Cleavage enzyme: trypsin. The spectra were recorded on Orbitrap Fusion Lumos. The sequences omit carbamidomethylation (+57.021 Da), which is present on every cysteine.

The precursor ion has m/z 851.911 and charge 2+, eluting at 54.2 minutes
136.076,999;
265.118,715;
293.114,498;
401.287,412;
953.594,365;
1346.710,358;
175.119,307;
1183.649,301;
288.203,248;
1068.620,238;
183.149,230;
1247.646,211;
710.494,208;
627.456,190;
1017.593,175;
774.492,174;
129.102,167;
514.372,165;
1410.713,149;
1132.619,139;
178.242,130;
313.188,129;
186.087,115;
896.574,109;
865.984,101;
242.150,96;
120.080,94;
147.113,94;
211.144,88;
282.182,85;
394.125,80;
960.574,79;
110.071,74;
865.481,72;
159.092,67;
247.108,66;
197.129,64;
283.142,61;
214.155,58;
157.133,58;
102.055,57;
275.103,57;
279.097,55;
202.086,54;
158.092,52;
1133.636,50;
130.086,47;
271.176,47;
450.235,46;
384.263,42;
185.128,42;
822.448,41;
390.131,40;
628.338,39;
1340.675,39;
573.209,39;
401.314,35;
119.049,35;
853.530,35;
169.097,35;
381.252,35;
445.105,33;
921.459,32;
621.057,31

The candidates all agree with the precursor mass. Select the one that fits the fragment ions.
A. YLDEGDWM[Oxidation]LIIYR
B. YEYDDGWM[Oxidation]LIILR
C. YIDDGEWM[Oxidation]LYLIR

Option: B; peptide: YEYDDGWM[Oxidation]LIILR. The counts of b and y ions that match are 1 for A, 12 for B and 3 for C.

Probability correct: 99%
Interpreted peaks: y1 (175.119), y2 (288.203), y3 (401.287), y4 (514.372), y5 (627.456), y6 (774.492), y7 (960.574), y8 (1017.593), y9 (1132.619), y10 (1247.646), y11 (1410.713), b2 (293.114), y1-17 (158.092), y2-17 (271.176), y3-17 (384.263), y6-64 (710.494), y7-64 (896.574), y8-64 (953.594), y9-64 (1068.620), y10-64 (1183.649), y11-64 (1346.710), b2-18 (275.103), a2 (265.118), internal YD (279.097), internal YDD (394.125), imm. E (102.055), imm. Y (136.076), imm. W (159.092)